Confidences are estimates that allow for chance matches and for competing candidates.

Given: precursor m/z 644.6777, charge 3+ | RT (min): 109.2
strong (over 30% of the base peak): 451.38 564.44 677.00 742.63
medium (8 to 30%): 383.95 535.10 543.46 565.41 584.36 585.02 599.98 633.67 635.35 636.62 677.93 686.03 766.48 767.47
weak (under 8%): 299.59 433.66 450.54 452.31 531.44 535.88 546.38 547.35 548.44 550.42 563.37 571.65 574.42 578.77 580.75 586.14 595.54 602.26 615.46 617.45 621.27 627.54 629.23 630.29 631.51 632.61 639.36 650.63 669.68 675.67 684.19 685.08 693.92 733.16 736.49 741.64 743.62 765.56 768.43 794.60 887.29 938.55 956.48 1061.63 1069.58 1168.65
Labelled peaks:
- y(1), 451.38
- y(2), 564.44
- y(3), 635.35
- b(5), 938.55
- b(6), 1069.58
- b(6)++, 535.10
- b(7)++, 599.98
- y(3)-H2O, 617.45
Candidate peptides:
#1 [+304.2071]-M[+15.9949]LEEDMEVAIK[+304.2071] - 0.95
PTMs: a TMTpro tag on the N-terminus, oxidation on M1 and a TMTpro tag on K11
Molecular formula: C71[13C]14H144N14[15N]4O27S2
Precursor mass error: -6.6 ppm
Bond coverage: 6 of 10
Taxon: Homo sapiens
Neutral mass: 1931.011 Da
Order not fixed by the main ion series: M1-D5

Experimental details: The sample was sourced from Homo sapiens. The sample was digested using trypsin. Recorded with CID fragmentation (instrument: Orbitrap Fusion Lumos). Fragment tolerance: 0.5 m/z.